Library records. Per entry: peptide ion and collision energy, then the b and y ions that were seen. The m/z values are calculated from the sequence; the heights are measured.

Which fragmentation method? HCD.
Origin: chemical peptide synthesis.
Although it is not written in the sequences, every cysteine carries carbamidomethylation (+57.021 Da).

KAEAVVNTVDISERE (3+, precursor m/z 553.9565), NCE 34
[
(148.0604,9) y1
(200.1394,2) b2
(299.6816,2) b6++
(304.1616,8) y2
(317.1638,2) y5++
(329.1819,3) b3
(356.7030,3) b7++
(400.2191,5) b4
(407.2269,12) b8++
(433.2041,7) y3
(499.2875,30) b5
(520.2361,42) y4
(598.3559,25) b6
(633.3203,30) y5
(712.3988,15) b7
(748.3472,100) y6
(813.4465,16) b8
(847.4156,10) y7
(948.4633,3) y8
(1027.5419,4) b10
]

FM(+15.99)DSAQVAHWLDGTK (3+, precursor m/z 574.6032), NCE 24
[
(147.1128,3) y1
(295.1111,17) b2
(305.1819,11) y3
(410.1380,5) b3
(428.7192,5) y7++
(464.2378,3) y8++
(502.2187,3) b9++
(513.7720,2) y9++
(533.2930,2) y5
(577.8013,3) y10++
(613.3198,8) y11++
(656.8359,14) y12++
(696.2657,3) b6
(709.3139,6) b12++
(714.3493,100) y13++
(719.3723,8) y6
(787.8670,24) y14++
(856.4312,6) y7
(927.4683,5) y8
]

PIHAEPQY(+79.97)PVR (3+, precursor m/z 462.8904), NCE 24
[
(175.1190,4) y1
(186.1237,8) y3++
(211.1441,2) b2
(274.1874,2) y2
(274.6450,13) b5++
(307.6385,3) y4++
(323.1714,8) b6++
(348.2030,6) b3
(371.2401,40) y3
(371.6678,1) y5++
(387.2007,12) b7++
(419.2401,7) b4
(420.1942,100) y6++
(508.7155,14) b8++
(548.2827,35) b5
(588.7635,3) y9++
(614.2698,32) y4
(645.3355,5) b6
(742.3284,2) y5
(773.3940,11) b7
(839.3811,10) y6
(1016.4237,3) b8
]

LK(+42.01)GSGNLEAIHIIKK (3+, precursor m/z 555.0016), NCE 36
[
(147.1128,100) y1
(171.1128,9) b3++
(275.2078,41) y2
(284.1969,62) b2
(319.7210,10) y5++
(341.2183,23) b3
(388.2918,35) y3
(501.3759,23) y4
(599.3148,31) b6
(618.3771,9) y11++
(638.4348,55) y5
(661.8932,8) y12++
(690.4039,43) y13++
(712.3988,10) b7
(751.5189,10) y6
(775.4567,22) y14++
(822.5560,59) y7
(951.5986,46) y8
(1064.6826,13) y9
]

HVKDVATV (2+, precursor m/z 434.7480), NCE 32
[
(110.0706,78) imm(H)
(118.0863,51) y1
(219.1339,100) y2
(237.1346,81) b2
(240.6319,5) b4++
(290.1711,7) y3
(325.6847,8) b6++
(376.2085,25) b7++
(480.2565,27) b4
(579.3250,33) b5
(632.3614,18) y6
(650.3621,60) b6
(731.4298,10) y7
(751.4097,15) b7
]

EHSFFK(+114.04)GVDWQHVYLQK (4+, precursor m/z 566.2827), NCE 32
[
(147.1128,51) y1
(267.1088,51) b2
(275.1714,24) y2
(354.1408,20) b3
(388.2554,35) y3
(394.2267,12) y6++
(501.2092,14) b4
(551.3188,51) y4
(608.8091,62) y9++
(648.2776,39) b5
(650.3872,36) y5
(658.3433,20) y10++
(686.8541,100) y11++
(787.4461,48) y6
(807.9230,11) y12++
(890.4155,10) b6
(915.5047,14) y7
]

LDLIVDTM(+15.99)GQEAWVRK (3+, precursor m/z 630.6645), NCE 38
[
(147.1128,21) y1
(229.1183,100) b2
(303.2139,26) y2
(342.2024,51) b3
(402.2823,16) y3
(455.2864,3) b4
(487.2643,6) y8++
(560.7820,4) y9++
(588.3616,27) y4
(611.3058,11) y10++
(659.3987,33) y5
(668.8193,8) y11++
(718.3536,8) y12++
(770.4294,4) b7
(788.4413,26) y6
(916.4999,10) y7
(973.5214,39) y8
(1120.5568,4) y9
(1221.6045,3) y10
(1336.6315,5) y11
(1435.6998,3) y12
]

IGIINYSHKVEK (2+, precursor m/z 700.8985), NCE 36
[
(147.1128,32) y1
(171.1128,39) b2
(276.1554,30) y2
(284.1969,82) b3
(375.2238,26) y3
(445.7402,4) y7++
(502.7616,21) y8++
(503.3188,37) y4
(511.3239,3) b5
(559.3036,30) y9++
(615.8457,3) y10++
(640.3777,36) y5
(644.3564,12) y11++
(727.4097,58) y6
(890.4730,44) y7
(1004.5160,100) y8
(1026.5731,9) b9
(1117.6000,50) y9
(1254.6841,4) b11
(1287.7056,10) y11
]